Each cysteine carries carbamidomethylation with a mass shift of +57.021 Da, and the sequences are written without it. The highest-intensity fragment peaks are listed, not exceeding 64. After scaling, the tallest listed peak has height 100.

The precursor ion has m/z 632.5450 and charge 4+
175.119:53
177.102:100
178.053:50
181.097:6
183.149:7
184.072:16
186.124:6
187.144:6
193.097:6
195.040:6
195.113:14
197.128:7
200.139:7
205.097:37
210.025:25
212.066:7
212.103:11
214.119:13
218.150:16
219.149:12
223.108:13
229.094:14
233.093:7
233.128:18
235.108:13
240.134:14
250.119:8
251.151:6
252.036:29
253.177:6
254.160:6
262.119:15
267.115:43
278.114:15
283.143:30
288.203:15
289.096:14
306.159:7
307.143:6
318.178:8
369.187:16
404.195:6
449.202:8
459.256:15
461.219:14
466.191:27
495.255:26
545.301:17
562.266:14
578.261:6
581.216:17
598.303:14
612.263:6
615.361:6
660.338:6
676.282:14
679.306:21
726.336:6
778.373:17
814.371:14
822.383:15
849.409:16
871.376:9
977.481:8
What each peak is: 318.178 = y3 +NGK, 578.261 = y5 +EM, 679.306 = y6 +T, 778.373 = y7 +V, 849.409 = y8 +A, 369.187 = y10+++ +QK, 205.097 = b2 +GF, 262.119 = b3 +G, 676.282 = b12++, 186.124 = y2-H2O, 177.102 = a2
Candidate peptides:
* GFGFVNYGNHEEAQKAVTEMNGK | highly likely, 90%
Modified residues: none
Molecular formula: C110H163N31O36S
Monoisotopic mass: 2526.1598 Da
Matched intensity: 25%
Backbone bonds with an ion: 9 of 22
Neutral mass: 2526.151 Da

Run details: Biological source: Xenopus laevis. Experimental condition: material: oocyte lysate, cross-linked, size-exclusion void-volume fractions; time: stage II oocyte. Digested with trypsin. Data were collected on Q Exactive.